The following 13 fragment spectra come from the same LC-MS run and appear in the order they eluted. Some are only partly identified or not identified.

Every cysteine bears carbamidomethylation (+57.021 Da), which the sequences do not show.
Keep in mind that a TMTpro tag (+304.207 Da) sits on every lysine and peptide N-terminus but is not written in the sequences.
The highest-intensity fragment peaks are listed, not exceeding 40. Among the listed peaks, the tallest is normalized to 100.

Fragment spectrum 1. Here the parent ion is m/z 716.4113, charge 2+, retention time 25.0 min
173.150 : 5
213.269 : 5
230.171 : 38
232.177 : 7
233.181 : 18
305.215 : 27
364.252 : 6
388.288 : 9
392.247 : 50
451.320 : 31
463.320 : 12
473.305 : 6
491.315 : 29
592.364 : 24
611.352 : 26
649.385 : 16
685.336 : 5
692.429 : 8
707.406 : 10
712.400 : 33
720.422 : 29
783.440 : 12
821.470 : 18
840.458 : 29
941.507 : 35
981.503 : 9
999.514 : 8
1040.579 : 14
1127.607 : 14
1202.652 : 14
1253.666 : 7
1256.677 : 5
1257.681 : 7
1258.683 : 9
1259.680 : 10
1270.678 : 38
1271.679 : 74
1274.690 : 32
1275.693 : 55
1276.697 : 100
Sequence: SVTGATCK
Est. probability: 99%
Alternative assignments: none in contention
What each peak is: 305.22 [cleaved tag]; 364.25 [a1]; 392.25 [b1]; 451.32 [y1]; 463.32 [a2]; 473.31 [b2-18]; 491.32 [b2]; 592.36 [b3]; 611.35 [y2]; 649.39 [b4]; 692.43 [a5]; 707.41 [precursor-18^2]; 712.40 [y3]; 720.42 [b5]; 783.44 [y4]; 821.47 [b6]; 840.46 [y5]; 941.51 [y6]; 981.50 [b7]; 1040.58 [y7]

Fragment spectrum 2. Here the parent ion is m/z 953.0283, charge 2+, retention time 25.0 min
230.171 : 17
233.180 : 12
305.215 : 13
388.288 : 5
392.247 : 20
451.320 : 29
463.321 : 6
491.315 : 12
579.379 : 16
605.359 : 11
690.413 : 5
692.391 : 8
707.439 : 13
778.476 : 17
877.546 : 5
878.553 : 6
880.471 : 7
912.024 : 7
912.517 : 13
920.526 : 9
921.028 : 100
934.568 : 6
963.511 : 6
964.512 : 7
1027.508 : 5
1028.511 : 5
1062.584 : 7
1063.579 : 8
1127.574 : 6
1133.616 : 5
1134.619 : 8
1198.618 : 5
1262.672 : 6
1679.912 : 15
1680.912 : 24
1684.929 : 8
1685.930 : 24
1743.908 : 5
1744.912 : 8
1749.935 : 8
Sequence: SVNSSTM(ox)VAQQK picked at isotope +1
Est. probability: 99%
Alternative assignments: none in contention
What each peak is: 305.22 [cleaved tag]; 392.25 [b1]; 451.32 [y1]; 463.32 [a2]; 491.32 [b2]; 579.38 [y2]; 605.36 [b3]; 690.41 [y3-17]; 692.39 [b4]; 707.44 [y3]; 778.48 [y4]; 877.55 [y5]; 878.55 [y5 isotope]; 880.47 [b6]; 920.53 [precursor-64^2]; 921.03 [precursor-64^2 isotope]; 963.51 [b7-64]; 964.51 [b7-64 isotope]; 1027.51 [b7]; 1028.51 [b7 isotope]; 1133.62 [b9-64]; 1134.62 [b9-64 isotope]

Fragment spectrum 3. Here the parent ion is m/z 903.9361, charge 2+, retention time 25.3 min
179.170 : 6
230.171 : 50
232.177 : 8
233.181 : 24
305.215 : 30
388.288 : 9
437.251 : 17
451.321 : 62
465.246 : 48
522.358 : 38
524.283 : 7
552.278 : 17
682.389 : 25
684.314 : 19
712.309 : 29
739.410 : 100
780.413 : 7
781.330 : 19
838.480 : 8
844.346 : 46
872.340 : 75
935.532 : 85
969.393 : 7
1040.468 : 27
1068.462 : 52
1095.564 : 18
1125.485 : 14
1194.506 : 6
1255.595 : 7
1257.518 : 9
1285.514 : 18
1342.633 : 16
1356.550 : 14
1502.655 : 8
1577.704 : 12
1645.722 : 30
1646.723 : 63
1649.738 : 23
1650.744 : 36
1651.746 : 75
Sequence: CSCCPVGCAK
Est. probability: 99%
Alternative assignments: none in contention
What each peak is: 305.22 [cleaved tag]; 437.25 [a1]; 451.32 [y1]; 465.25 [b1]; 522.36 [y2]; 524.28 [a2]; 552.28 [b2]; 682.39 [y3]; 684.31 [a3]; 712.31 [b3]; 739.41 [y4]; 838.48 [y5]; 844.35 [a4]; 872.34 [b4]; 935.53 [y6]; 969.39 [b5]; 1040.47 [a6]; 1068.46 [b6]; 1095.56 [y7]; 1125.49 [b7]; 1255.60 [y8]; 1257.52 [a8]; 1285.51 [b8]; 1342.63 [y9]; 1356.55 [b9]

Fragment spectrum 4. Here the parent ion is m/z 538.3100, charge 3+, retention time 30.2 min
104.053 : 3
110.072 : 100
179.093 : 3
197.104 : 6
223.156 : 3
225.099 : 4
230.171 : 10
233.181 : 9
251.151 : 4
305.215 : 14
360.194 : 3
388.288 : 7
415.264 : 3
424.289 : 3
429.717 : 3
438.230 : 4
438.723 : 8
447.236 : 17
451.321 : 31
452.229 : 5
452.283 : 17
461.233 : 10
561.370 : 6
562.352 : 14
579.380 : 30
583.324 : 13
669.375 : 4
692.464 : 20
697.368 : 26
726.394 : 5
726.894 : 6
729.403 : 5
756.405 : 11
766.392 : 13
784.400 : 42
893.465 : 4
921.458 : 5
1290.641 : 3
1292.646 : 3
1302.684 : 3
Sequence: FMNSHLQK
Est. probability: 99%
Alternative assignments: none in contention
What each peak is: 104.05 [immonium M]; 110.07 [immonium H]; 197.10 [int. SH-28]; 223.16 [int. HL-28]; 225.10 [int. SH]; 251.15 [int. HL]; 305.22 [cleaved tag]; 415.26 [y4^2]; 424.29 [a1]; 451.32 [y1]; 452.23 [b5-18^2]; 452.28 [b1]; 461.23 [b5^2]; 561.37 [y2-18]; 562.35 [y2-17]; 579.38 [y2]; 583.32 [b2]; 669.38 [a3]; 692.46 [y3]; 697.37 [b3]; 756.41 [a4]; 766.39 [b4-18]; 784.40 [b4]; 893.47 [a5]; 921.46 [b5]

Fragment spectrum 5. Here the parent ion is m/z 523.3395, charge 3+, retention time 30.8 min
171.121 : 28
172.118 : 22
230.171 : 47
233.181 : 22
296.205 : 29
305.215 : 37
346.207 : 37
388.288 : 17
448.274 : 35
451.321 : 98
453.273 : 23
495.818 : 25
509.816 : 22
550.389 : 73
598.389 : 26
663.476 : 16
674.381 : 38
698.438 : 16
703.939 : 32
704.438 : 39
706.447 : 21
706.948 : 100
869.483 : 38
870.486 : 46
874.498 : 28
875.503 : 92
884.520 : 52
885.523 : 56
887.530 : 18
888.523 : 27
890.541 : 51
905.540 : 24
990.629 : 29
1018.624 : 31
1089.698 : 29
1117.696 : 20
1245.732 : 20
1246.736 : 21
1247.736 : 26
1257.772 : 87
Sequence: RTEITIVK
Est. probability: 95%
Alternative assignments: none in contention
What each peak is: 305.22 [cleaved tag]; 346.21 [b3^2]; 451.32 [y1]; 453.27 [b5^2]; 509.82 [b6^2]; 550.39 [y2]; 663.48 [y3]; 674.38 [b3-17]; 887.53 [b5-18]; 905.54 [b5]; 990.63 [a6]; 1018.62 [b6]; 1089.70 [a7]; 1117.70 [b7]

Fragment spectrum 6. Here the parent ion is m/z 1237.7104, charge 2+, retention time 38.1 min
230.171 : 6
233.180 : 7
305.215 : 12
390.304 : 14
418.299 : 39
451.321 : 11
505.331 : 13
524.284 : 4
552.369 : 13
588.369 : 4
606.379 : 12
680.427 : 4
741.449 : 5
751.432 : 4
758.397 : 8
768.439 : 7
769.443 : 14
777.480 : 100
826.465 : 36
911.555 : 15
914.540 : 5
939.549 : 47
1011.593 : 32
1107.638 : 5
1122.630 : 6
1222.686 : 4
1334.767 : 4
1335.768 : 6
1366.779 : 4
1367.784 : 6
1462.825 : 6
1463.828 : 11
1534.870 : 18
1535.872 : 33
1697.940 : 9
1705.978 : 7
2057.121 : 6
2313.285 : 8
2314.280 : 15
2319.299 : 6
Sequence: ISTYGLPAGGIQPHPQTK picked at isotope +1
Est. probability: 98%
Alternative assignments: none in contention
What each peak is: 305.22 [cleaved tag]; 390.30 [a1]; 418.30 [b1]; 451.32 [y1]; 505.33 [b2]; 524.28 [int. PAGGIQ]; 552.37 [y2]; 588.37 [b3-18]; 606.38 [b3]; 680.43 [y3]; 741.45 [a4]; 751.43 [b4-18]; 769.44 [b4]; 777.48 [y4]; 826.47 [b5]; 911.56 [a6]; 914.54 [y5]; 939.55 [b6]; 1011.59 [y6]; 1107.64 [b8]; 1122.63 [y7-17]; 1334.77 [b11]; 1335.77 [b11 isotope]; 1366.78 [y10]; 1367.78 [y10 isotope]; 1462.83 [b12]; 1463.83 [b12 isotope]; 1534.87 [y12]; 1535.87 [y12 isotope]

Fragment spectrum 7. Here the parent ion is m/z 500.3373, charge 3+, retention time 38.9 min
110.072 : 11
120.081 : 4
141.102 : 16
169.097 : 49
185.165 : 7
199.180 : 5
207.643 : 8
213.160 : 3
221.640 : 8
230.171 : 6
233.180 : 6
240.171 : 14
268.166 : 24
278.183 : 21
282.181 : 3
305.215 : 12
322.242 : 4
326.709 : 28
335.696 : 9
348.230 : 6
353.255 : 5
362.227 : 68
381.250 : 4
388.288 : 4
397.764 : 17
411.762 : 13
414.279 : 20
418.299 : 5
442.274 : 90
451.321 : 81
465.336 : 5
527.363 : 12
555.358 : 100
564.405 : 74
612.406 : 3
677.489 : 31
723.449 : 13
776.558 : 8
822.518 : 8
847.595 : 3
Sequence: HLPAVILK
Est. probability: 95%
Alternative assignments: none in contention
What each peak is: 110.07 [immonium H]; 141.10 [int. PA-28]; 169.10 [int. PA]; 185.17 [int. VI-28]; 213.16 [int. VI]; 221.64 [b1^2]; 268.17 [int. PAV]; 278.18 [b2^2]; 282.18 [int. LPA]; 305.22 [cleaved tag]; 326.71 [b3^2]; 362.23 [b4^2]; 381.25 [int. LPAV]; 411.76 [b5^2]; 414.28 [a1]; 442.27 [b1]; 451.32 [y1]; 527.36 [a2]; 555.36 [b2]; 564.41 [y2]; 677.49 [y3]; 723.45 [b4]; 776.56 [y4]; 822.52 [b5]; 847.60 [y5]

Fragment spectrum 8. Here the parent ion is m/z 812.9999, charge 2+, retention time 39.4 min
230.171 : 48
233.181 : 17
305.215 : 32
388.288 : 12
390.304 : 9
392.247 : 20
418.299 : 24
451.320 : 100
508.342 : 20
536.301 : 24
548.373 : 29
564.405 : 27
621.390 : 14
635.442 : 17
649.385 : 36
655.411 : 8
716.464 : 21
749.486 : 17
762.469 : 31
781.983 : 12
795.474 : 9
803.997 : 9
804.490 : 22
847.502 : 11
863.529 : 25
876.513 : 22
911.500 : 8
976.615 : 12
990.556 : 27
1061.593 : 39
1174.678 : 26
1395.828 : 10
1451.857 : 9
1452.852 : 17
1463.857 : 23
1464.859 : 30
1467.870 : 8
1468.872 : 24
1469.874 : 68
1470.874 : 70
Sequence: SGSLLNNAIK
Est. probability: 99%
Alternative assignments: none in contention
What each peak is: 305.22 [cleaved tag]; 392.25 [b1]; 451.32 [y1]; 536.30 [b3]; 564.41 [y2]; 621.39 [a4]; 635.44 [y3]; 649.39 [b4]; 749.49 [y4]; 762.47 [b5]; 804.00 [precursor-18^2]; 804.49 [precursor-17^2]; 863.53 [y5]; 876.51 [b6]; 976.62 [y6]; 990.56 [b7]; 1061.59 [b8]; 1174.68 [b9]

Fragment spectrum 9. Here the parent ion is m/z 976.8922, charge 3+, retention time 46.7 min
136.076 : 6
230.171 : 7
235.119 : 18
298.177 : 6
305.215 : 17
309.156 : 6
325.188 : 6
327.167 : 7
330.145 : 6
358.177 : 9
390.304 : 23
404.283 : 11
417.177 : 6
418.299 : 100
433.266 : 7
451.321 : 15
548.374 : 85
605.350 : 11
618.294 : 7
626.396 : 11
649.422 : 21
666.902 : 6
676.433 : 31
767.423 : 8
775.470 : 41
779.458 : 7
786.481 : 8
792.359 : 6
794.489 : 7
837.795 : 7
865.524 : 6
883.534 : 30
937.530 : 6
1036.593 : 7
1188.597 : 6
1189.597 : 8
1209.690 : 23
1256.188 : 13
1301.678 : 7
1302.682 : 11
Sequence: LPPYPYSSPSLVLPTQPHTPK picked at isotope +1
Est. probability: 90%
Alternative assignments: none in contention
What each peak is: 136.08 [immonium Y]; 235.12 [int. PH]; 298.18 [int. PSL]; 305.22 [cleaved tag]; 309.16 [int. PTQ-18]; 327.17 [int. PTQ]; 358.18 [int. PPY]; 390.30 [a1]; 418.30 [b1]; 433.27 [y5-18^2]; 451.32 [y1]; 548.37 [y2]; 605.35 [y8^2]; 618.29 [int. PPYPY]; 649.42 [y3]; 775.47 [b4]; 786.48 [y4]; 865.52 [y5-18]; 883.53 [y5]; 1209.69 [y8]

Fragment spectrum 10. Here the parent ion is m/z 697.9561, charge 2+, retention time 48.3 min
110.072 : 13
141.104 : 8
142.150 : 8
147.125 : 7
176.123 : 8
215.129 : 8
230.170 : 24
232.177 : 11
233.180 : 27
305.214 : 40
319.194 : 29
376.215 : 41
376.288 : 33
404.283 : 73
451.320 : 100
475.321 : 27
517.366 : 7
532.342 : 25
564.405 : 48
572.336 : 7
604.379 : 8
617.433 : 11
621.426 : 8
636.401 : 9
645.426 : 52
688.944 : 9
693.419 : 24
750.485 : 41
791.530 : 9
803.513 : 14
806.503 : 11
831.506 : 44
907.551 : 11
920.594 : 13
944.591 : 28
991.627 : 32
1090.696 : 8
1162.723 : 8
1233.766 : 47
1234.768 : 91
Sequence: VAGLWIK
Est. probability: 99%
Alternative assignments: none in contention
What each peak is: 305.21 [cleaved tag]; 376.29 [a1]; 404.28 [b1]; 451.32 [y1]; 475.32 [b2]; 532.34 [b3]; 564.41 [y2]; 617.43 [a4]; 645.43 [b4]; 688.94 [precursor-18^2]; 750.49 [y3]; 803.51 [a5]; 831.51 [b5]; 920.59 [y5]; 944.59 [b6]; 991.63 [y6]

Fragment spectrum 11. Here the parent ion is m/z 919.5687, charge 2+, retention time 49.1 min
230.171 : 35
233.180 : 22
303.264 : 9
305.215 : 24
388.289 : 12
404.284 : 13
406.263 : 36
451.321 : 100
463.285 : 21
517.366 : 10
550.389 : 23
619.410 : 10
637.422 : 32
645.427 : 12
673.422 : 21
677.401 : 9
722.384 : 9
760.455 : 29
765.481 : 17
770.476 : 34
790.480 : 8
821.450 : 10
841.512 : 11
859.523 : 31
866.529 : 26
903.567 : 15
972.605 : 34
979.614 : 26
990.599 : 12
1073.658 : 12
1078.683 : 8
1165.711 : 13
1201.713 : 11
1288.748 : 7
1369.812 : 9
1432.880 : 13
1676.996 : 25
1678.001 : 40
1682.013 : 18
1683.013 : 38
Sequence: TGPLSVLTQSVK
Est. probability: 99%
Alternative assignments: none in contention
What each peak is: 305.22 [cleaved tag]; 406.26 [b1]; 451.32 [y1]; 463.29 [b2]; 550.39 [y2]; 619.41 [y3-18]; 637.42 [y3]; 645.43 [a4]; 673.42 [b4]; 760.46 [b5]; 765.48 [y4]; 841.51 [b6-18]; 859.52 [b6]; 866.53 [y5]; 972.61 [b7]; 979.61 [y6]; 1073.66 [b8]; 1078.68 [y7]; 1165.71 [y8]; 1201.71 [b9]; 1288.75 [b10]; 1369.81 [b11-18]; 1432.88 [y11]

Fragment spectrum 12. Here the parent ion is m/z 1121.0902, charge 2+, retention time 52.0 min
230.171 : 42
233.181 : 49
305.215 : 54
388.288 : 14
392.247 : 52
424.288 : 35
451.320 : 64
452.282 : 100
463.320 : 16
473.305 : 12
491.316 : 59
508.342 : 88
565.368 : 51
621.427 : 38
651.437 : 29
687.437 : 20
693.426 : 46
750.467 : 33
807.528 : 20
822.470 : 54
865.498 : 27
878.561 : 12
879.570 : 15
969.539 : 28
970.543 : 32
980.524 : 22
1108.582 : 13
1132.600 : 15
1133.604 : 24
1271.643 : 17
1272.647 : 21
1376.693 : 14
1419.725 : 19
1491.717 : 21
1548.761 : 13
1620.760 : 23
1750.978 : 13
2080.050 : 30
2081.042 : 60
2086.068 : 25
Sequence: FLQEFYQDDELGK picked at isotope +1
Est. probability: 70%
Alternative assignments: FLQEFYQ(deam)DDELGK - 25%
Either deamidation, or the instrument picked a heavier isotope.
What each peak is (best match): 305.22 [cleaved tag]; 424.29 [a1]; 451.32 [y1]; 452.28 [b1]; 491.32 [y2-17]; 508.34 [y2]; 565.37 [b2]; 621.43 [y3]; 693.43 [b3]; 750.47 [y4]; 822.47 [b4]; 865.50 [y5]; 969.54 [b5]; 970.54 [b5 isotope]; 980.52 [y6]; 1108.58 [y7]; 1132.60 [b6]; 1133.60 [b6 isotope]; 1271.64 [y8]; 1272.65 [y8 isotope]

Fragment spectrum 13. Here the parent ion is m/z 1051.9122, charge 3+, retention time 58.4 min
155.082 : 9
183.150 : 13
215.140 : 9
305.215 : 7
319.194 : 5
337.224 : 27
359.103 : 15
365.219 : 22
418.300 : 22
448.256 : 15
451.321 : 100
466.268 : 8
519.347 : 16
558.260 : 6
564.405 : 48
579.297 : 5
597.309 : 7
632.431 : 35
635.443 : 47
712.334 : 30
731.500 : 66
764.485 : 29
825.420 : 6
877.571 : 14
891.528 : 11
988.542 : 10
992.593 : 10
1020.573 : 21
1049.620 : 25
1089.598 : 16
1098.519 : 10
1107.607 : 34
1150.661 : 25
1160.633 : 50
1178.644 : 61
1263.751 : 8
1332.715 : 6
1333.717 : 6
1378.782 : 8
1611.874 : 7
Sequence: LTLVCESAPGPITMDLTGDLEALK picked at isotope +1
Est. probability: 99%
Alternative assignments: none in contention
What each peak is: 155.08 [int. PG]; 215.14 [int. TL]; 305.22 [cleaved tag]; 365.22 [int. PGPI]; 418.30 [b1]; 451.32 [y1]; 466.27 [int. PGPIT]; 519.35 [b2]; 558.26 [int. PITMD]; 564.41 [y2]; 597.31 [int. PGPITM]; 632.43 [b3]; 635.44 [y3]; 731.50 [b4]; 764.49 [y4]; 877.57 [y5]; 891.53 [b5]; 992.59 [y6]; 1020.57 [b6]; 1049.62 [y7]; 1089.60 [b7-18]; 1107.61 [b7]; 1150.66 [y8]; 1160.63 [b8-18]; 1178.64 [b8]; 1263.75 [y9]; 1332.72 [b10]; 1333.72 [b10 isotope]; 1378.78 [y10]

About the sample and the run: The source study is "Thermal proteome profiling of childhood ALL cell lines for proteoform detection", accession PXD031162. Organism: Homo sapiens. Experimental condition: material: cells; health: childhood B cell precursor acute lymphoblastic leukemia; extract: soluble protein after heat treatment; fraction: 57. Peptides were produced with trypsin as the protease. For these measurements the instrument was Q Exactive HF and fragmentation was done by HCD.